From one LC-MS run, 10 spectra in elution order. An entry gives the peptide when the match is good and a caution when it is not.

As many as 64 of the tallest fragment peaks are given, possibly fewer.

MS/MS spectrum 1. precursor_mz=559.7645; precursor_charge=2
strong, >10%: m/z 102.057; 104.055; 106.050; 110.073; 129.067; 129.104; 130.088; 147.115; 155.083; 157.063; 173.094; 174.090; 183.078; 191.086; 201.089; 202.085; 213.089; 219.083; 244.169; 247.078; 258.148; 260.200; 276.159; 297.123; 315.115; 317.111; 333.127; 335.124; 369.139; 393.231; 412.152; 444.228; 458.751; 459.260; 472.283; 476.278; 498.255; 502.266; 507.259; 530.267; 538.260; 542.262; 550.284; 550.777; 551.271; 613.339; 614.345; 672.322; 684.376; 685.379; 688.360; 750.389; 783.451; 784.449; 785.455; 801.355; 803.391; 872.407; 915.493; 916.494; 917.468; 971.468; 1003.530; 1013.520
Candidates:
  EANDSEPDIK with an M+1 precursor: 0.99
Modified residues: none | Formula: C45H72N12O21 | Theoretical neutral mass: 1116.4935 Da | Backbone bonds with an ion: 6 of 9 | Observed mass: 1117.514 Da (M+1 peak)
Interpreted peaks: y1 = 147.12, y2 = 260.20, y4 = 472.28, y6 = 688.36, y7 = 803.39, b2 = 201.09, y1-H2O = 129.10, y1-NH3 = 130.09, b2-H2O = 183.08, b3-H2O = 297.12, b4-H2O = 412.15, a1 = 102.06, a2 = 173.09

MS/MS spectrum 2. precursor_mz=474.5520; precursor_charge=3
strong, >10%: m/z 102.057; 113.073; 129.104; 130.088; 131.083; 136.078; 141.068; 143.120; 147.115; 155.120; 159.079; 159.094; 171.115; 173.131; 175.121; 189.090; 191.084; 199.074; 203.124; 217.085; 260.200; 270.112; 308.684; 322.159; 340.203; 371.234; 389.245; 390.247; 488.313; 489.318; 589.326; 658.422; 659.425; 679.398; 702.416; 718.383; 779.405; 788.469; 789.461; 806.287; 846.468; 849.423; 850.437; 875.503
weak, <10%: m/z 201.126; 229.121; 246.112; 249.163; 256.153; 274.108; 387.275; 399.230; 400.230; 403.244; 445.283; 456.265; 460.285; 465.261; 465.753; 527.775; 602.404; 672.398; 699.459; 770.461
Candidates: no confident match
Observed mass: 1420.634 Da

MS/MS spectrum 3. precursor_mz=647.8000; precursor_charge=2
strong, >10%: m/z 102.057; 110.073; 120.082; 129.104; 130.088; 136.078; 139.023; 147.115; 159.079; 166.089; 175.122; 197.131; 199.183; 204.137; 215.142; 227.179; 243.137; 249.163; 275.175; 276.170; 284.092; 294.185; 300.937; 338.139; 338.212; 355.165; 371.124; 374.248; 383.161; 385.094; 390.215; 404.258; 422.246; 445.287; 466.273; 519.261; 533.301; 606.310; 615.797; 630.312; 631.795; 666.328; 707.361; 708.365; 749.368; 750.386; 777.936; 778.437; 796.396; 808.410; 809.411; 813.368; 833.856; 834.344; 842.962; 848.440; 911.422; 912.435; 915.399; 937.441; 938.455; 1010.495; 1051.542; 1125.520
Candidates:
  D[Dehydrated]GEVVM[Oxidation]FENTR: 0.60
  DGE[Dehydrated]VVM[Oxidation]FENTR: 0.30
Same sequence; the site is what is uncertain.
Observed mass: 1293.585 Da
Interpreted peaks, taking the likeliest candidate: y1 = 175.12, y2 = 276.17, y3 = 390.22, y4 = 519.26, y5 = 666.33, y6 = 813.37, y7 = 912.44, b3 = 284.09, b4 = 383.16, y6-CH4SO = 749.37, y7-CH4SO = 848.44, a4 = 355.17, p-CH4SO^2 = 615.80, Imm-E = 102.06, Imm-F = 120.08

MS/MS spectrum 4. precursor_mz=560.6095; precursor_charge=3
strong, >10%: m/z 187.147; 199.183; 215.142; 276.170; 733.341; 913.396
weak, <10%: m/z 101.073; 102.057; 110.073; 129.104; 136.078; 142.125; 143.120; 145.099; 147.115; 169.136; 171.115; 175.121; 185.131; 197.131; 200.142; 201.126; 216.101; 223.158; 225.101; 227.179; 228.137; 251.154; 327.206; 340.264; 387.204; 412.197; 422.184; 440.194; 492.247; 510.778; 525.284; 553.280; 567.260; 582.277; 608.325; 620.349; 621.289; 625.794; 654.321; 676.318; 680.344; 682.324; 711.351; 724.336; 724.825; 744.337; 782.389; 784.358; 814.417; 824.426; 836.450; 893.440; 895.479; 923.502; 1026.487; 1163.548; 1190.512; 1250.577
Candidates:
  TINTSHIEYETDTR: 0.99
Modified residues: none | Formula: C70H110N20O28 | Theoretical neutral mass: 1678.7798 Da | Backbone bonds with an ion: 11 of 13 | Observed mass: 1678.807 Da
Interpreted peaks: y1 = 175.12, y2 = 276.17, y4 = 492.25, y5 = 621.29, y6 = 784.36, y7 = 913.40, y8 = 1026.49, y9 = 1163.55, y9^2 = 582.28, y10 = 1250.58, y10^2 = 625.79, y11^2 = 676.32, y12^2 = 733.34, b2 = 215.14, y12-H2O^2 = 724.34, y12-NH3^2 = 724.83, b2-H2O = 197.13, a2 = 187.15, IN-CO internal = 200.14, NT internal = 216.10, HI-CO internal = 223.16, SH internal = 225.10, IN internal = 228.14, HI internal = 251.15, NTSH internal = 440.19, Imm-E = 102.06, Imm-H = 110.07, Imm-Y = 136.08

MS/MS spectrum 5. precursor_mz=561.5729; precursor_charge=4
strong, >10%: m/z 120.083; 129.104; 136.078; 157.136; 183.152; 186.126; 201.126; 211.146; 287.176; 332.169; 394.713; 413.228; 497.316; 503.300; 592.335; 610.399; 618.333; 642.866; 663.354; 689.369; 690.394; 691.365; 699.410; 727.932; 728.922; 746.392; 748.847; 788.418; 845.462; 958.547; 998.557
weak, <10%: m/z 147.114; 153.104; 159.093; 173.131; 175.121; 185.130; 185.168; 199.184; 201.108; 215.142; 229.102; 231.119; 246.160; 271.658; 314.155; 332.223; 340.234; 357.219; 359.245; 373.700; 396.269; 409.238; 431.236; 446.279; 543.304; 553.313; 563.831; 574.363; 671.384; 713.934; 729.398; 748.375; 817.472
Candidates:
  KLN[Deamidated]GFGAGVLTGKPIPMGGSLAR with an M+1 precursor: 0.90
Modified residues: deamidation on N3 | Formula: C100H168N28O28S | Theoretical neutral mass: 2241.2304 Da | Backbone bonds with an ion: 16 of 22 | Observed mass: 2242.262 Da (M+1 peak)
Interpreted peaks: y1 = 175.12, y2 = 246.16, y3 = 359.25, y4 = 446.28, y5 = 503.30, y7 = 691.37, y8 = 788.42, y8^2 = 394.71, y10 = 998.56, y11^2 = 563.83, y13^2 = 642.87, y14^2 = 699.41, b3 = 357.22, b6 = 618.33, b7 = 689.37, b8 = 746.39, b8^2 = 373.70, b9 = 845.46, b10 = 958.55, b14^2 = 671.38, b15^2 = 727.93, y6-H2O^2 = 271.66, b5-H2O = 543.30, a9 = 817.47, LA-CO internal = 157.14, SL-CO internal = 173.13, PI-CO internal = 183.15, LA internal = 185.13, GK internal = 186.13, PM-CO internal = 201.11, SL internal = 201.13, PI internal = 211.15, LT internal = 215.14, PM internal = 229.10, TGK internal = 287.18, Imm-F = 120.08

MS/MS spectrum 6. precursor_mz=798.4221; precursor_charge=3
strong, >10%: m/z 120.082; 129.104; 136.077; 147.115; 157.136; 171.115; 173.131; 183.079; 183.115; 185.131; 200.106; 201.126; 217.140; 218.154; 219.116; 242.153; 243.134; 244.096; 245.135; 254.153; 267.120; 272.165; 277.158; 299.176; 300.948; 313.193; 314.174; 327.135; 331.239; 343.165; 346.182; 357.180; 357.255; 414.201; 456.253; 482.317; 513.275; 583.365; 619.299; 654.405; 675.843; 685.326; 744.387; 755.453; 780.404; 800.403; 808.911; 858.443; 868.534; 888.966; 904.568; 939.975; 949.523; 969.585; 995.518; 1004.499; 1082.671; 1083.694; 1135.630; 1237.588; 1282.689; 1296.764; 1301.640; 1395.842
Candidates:
  LSAIEYVENGYDIQHSLEIAK with an M+1 precursor: 0.99
Modified residues: none | Formula: C107H166N26O36 | Theoretical neutral mass: 2391.1958 Da | Backbone bonds with an ion: 10 of 20 | Observed mass: 2392.244 Da (M+1 peak)
Interpreted peaks: y1 = 147.12, y2 = 218.15, y3 = 331.24, y13^2 = 744.39, y14^2 = 808.91, y15^2 = 858.44, y16^2 = 939.98, y17^2 = 1004.50, b2 = 201.13, b3 = 272.17, y1-H2O = 129.10, y10-H2O = 1135.63, y14-NH3^2 = 800.40, b2-H2O = 183.12, b3-H2O = 254.15, a2 = 173.13, AIE internal = 314.17, VEN internal = 343.17, DIQ internal = 357.18, Imm-Y = 136.08

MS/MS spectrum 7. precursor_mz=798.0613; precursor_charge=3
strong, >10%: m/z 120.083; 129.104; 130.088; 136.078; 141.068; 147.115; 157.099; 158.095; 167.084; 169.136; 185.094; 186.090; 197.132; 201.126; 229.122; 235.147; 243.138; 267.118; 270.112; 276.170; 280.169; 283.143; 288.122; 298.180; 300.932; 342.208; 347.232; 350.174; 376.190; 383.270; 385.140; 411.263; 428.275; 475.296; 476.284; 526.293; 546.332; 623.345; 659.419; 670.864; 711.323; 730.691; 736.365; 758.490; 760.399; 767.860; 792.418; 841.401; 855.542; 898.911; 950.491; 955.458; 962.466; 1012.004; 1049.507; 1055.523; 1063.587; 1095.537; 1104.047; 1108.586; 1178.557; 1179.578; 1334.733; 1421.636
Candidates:
  NAPSILDFLNEESSN[Deamidated]HFETVK: 0.95
Modified residues: deamidation on N15 | Formula: C105H158N26O38 | Theoretical neutral mass: 2391.1230 Da | Backbone bonds with an ion: 16 of 20 | Observed mass: 2391.162 Da
Interpreted peaks: y1 = 147.12, y3 = 347.23, y4 = 476.28, y5 = 623.35, y6 = 760.40, y8 = 962.47, y9 = 1049.51, y10 = 1178.56, y12 = 1421.64, y12^2 = 711.32, y13^2 = 767.86, y14^2 = 841.40, y15^2 = 898.91, y16^2 = 955.46, y17^2 = 1012.00, y18^2 = 1055.52, y19^2 = 1104.05, y19^3 = 736.37, b2 = 186.09, b3 = 283.14, y1-H2O = 129.10, y1-NH3 = 130.09, y19-NH3^2 = 1095.54, a2 = 158.10, PSI-H2O internal = 280.17, PSI internal = 298.18, ILD internal = 342.21, LDF internal = 376.19, PSIL internal = 411.26, PSILD internal = 526.29, Imm-F = 120.08

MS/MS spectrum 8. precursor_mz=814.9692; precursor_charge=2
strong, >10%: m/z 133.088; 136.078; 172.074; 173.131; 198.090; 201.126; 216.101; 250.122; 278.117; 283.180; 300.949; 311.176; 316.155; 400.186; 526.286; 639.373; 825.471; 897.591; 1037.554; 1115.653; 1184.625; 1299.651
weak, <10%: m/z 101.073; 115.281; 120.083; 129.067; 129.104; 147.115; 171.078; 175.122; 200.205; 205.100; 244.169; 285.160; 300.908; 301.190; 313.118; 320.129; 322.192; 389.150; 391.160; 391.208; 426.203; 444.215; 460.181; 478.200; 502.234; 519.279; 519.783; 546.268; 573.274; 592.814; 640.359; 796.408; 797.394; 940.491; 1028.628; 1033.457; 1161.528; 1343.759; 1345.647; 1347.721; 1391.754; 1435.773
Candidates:
  NGLDLSMPLLNTLVK with an M+1 precursor: 0.99
Modified residues: none | Formula: C72H126N18O22S | Theoretical neutral mass: 1626.9015 Da | Backbone bonds with an ion: 7 of 14 | Observed mass: 1627.924 Da (M+1 peak)
Interpreted peaks: y1 = 147.12, y8 = 897.59, y9 = 1028.63, y10 = 1115.65, y12 = 1343.76, b2 = 172.07, b3 = 285.16, b4 = 400.19, y1-H2O = 129.10, b10-NH3 = 1037.55, DLS internal = 316.16

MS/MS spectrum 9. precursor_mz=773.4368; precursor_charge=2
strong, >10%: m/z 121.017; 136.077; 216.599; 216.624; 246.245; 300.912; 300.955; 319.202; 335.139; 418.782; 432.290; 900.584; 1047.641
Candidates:
  YGNYFLEILLTAK with an M+1 precursor: 0.90
Modified residues: none | Formula: C75H113N15O20 | Theoretical neutral mass: 1543.8286 Da | Backbone bonds with an ion: 5 of 12 | Observed mass: 1544.859 Da (M+1 peak)
Interpreted peaks: y3 = 319.20, y4 = 432.29, y8 = 900.58, y9 = 1047.64, b3 = 335.14, Imm-Y = 136.08

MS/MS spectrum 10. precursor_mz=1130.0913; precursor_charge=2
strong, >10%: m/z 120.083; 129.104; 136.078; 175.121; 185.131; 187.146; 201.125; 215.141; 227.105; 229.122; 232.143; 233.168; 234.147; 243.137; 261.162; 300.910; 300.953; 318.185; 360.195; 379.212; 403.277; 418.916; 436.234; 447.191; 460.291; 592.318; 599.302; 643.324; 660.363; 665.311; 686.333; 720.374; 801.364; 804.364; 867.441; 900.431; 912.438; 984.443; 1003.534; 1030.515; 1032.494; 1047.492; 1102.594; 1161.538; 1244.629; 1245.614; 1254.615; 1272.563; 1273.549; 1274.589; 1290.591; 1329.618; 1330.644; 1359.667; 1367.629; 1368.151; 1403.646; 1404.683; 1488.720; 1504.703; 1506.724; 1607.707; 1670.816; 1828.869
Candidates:
  IFGIGTYFDTIYFQNMLSK with an M+1 precursor: 0.90
Modified residues: none | Formula: C108H156N22O29S | Theoretical neutral mass: 2257.1129 Da | Backbone bonds with an ion: 10 of 18 | Observed mass: 2258.168 Da (M+1 peak)
Interpreted peaks: y2 = 234.15, y5 = 592.32, y6 = 720.37, y7 = 867.44, y8 = 1030.52, y10 = 1244.63, y11 = 1359.67, y12 = 1506.72, b2 = 261.16, b3 = 318.19, y1-H2O = 129.10, y12-H2O = 1488.72, a2 = 233.17, Imm-F = 120.08, Imm-Y = 136.08

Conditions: Recorded for this sample: material: bacterial cells; medium: meat simulation medium; time: exponential growth phase. Digested with trypsin. Spectra were recorded on Q Exactive HF-X using HCD fragmentation.